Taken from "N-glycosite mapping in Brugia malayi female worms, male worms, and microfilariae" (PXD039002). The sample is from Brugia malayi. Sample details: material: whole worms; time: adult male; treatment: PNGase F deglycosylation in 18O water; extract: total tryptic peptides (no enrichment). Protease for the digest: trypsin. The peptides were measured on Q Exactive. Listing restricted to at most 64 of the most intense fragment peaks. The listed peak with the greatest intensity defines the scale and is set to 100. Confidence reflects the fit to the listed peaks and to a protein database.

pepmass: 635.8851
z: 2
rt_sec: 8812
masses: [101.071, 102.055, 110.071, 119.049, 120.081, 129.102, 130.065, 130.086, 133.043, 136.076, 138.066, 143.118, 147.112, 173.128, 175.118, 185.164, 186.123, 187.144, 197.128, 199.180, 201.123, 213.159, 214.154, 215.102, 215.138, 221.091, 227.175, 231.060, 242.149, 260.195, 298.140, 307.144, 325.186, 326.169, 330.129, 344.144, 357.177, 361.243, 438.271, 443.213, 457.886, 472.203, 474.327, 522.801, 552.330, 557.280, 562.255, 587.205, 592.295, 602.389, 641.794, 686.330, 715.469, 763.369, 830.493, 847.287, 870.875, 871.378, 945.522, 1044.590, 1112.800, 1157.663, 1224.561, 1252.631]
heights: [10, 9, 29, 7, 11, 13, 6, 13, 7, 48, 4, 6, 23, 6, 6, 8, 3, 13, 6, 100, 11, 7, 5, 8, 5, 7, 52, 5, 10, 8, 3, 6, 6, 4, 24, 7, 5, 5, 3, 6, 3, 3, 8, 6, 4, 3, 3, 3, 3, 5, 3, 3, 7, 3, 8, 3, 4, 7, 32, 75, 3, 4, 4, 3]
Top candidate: LIVDDIQLTIK
Posterior probability: 99%
Mass error: +1.0 ppm | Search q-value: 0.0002 | Residues the ladder does not order: none
Fragment ions:
| m/z | ion |
|---|---|
| 101.071 | imm(Q) |
| 129.102 | y1-18 |
| 130.086 | y1-17 |
| 147.112 | y1 |
| 185.164 | internal IV-28 |
| 187.144 | internal LT-28 |
| 197.128 | internal LT-18 |
| 199.180 | a2 |
| 213.159 | internal IV |
| 214.154 | internal IQ-28 |
| 215.102 | internal VD |
| 215.138 | internal LT |
| 227.175 | b2 |
| 231.060 | internal DD |
| 242.149 | internal IQ |
| 260.195 | y2 |
| 330.129 | internal VDD |
| 344.144 | internal DDI |
| 357.177 | internal DIQ |
| 361.243 | y3 |
| 443.213 | internal IVDD |
| 472.203 | internal DDIQ |
| 474.327 | y4 |
| 522.801 | y9^2 |
| 602.389 | y5 |
| 715.469 | y6 |
| 830.493 | y7 |
| 945.522 | y8 |
| 1044.590 | y9 |